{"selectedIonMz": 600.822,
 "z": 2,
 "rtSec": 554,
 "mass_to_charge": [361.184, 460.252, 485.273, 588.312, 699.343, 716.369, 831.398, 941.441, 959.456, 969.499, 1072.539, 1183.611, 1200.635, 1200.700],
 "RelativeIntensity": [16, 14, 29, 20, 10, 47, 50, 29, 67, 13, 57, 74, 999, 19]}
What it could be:
1) KLQDQQVEGR | secure, 99%
Modified residues: none | Formula: C49H85N17O18 | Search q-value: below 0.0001 | Source protein: RNA polymerase sigma factor RpoD (rpoD, Q57C32) | Protein positions: 280-289 | Organism: Brucella abortus | Observed mass: 1199.629 Da
Fragment ions:
  1200.635 precursor
  959.456 y8
  1072.539 y9
  831.398 y7
  716.369 y6
  941.441 y8-18
  485.273 b4
  588.312 y5
  361.184 y3
  460.252 y4
  969.499 b8
  699.343 y6-17

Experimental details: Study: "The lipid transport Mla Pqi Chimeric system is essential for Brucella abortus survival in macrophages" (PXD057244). organism=Brucella abortus. The sample: material: cell lysate; extract: Strep-tag affinity pull-down of MpcA (MagStrep XT beads). For digestion, trypsin was used. Source instrument: timsTOF Pro.